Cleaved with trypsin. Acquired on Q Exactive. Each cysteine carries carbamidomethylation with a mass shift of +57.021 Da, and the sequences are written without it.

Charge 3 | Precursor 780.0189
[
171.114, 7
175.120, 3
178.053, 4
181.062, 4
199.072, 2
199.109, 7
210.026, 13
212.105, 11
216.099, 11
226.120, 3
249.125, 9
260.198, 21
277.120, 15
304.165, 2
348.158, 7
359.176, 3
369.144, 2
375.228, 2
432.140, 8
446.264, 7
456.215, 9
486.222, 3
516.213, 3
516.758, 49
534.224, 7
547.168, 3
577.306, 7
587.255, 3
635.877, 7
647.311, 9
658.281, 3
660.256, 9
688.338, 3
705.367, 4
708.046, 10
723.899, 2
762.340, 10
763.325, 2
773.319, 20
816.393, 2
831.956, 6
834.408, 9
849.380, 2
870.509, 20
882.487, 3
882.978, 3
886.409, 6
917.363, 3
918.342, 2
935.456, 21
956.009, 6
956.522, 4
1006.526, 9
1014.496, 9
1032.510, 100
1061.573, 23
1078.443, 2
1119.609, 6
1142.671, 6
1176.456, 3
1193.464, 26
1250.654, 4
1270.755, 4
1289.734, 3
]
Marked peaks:
260.198 → y2+ +LK
375.228 → y3+ +D
446.264 → y4+ +A
577.306 → y5+ +M
705.367 → y6+ +Q
834.408 → y7+ +E
935.456 → y8+ +T
1032.510 → y9+ +P
516.758 → y9++
688.338 → y12++ +DDI
277.120 → b2+ +FE
348.158 → b3+ +A
534.224 → b5+ +GE
647.311 → b6+ +L
762.340 → b7+ +D
849.380 → b8+ +S
1078.443 → b10+ +ND
1193.464 → b11+ +D
816.393 → y7-H2O+
1014.496 → y9-H2O+
516.213 → b5-H2O+
1176.456 → b11-NH3+
249.125 → a2+
171.114 → internal PT-CO
199.109 → internal PT
432.140 → internal DSND
456.215 → internal PTEQ
587.255 → internal PTEQM
Proposed peptide: FEAGELDSNDDIPTEQMADLK
Est. probability: 0.99
Calculated monoisotopic mass: 2337.0318 Da | Intensity explained: 61% | Cleavages seen: 17 of 20 | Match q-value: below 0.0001